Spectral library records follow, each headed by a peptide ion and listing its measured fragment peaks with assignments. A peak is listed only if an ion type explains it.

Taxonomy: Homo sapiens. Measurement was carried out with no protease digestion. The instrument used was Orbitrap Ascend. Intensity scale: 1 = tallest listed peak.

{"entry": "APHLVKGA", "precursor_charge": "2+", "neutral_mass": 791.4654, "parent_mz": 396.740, "moz": [110.071, 141.102, 147.076, 151.086, 169.097, 207.125, 223.155, 228.171, 235.119, 251.151, 275.172, 288.146, 306.156, 348.202, 350.219, 352.217, 374.240, 387.737, 419.241, 478.313, 487.325, 624.384, 721.435], "i": [0.151, 0.066, 0.052, 0.013, 0.055, 0.034, 0.074, 0.036, 0.138, 0.134, 0.118, 0.041, 0.045, 0.017, 0.102, 0.021, 0.106, 0.023, 0.034, 0.026, 0.091, 1.000, 0.320], "annotation": ["Imm-H", "a2", "y2", "b2-H2O", "b2", "PH-CO internal", "HL-CO internal", "VK internal", "PH internal", "HL internal", "y3", "b3-H2O", "b3", "PHL internal", "HLV internal", "b7++", "y4", "prec-H2O++", "b4", "HLVK internal", "y5", "y6", "y7"]}
Match confidence: 99%

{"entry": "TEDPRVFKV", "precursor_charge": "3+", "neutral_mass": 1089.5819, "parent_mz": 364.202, "moz": [118.086, 120.081, 203.103, 213.087, 229.156, 231.098, 246.181, 328.112, 346.124, 353.230, 500.299, 531.340, 628.394, 648.421, 728.445, 745.475, 971.530, 989.543], "i": [0.080, 0.083, 0.463, 0.047, 0.026, 0.270, 0.080, 0.048, 0.197, 0.119, 0.649, 0.061, 0.944, 0.026, 0.225, 1.000, 0.026, 0.037], "annotation": ["y1", "Imm-F", "a2", "b2-H2O", "y2-NH3", "b2", "y2", "b3-H2O", "b3", "PRV internal", "PRVF internal", "RVFK internal", "PRVFK internal", "y5", "y6-NH3", "y6", "y8-H2O", "y8"]}
Match confidence: 99%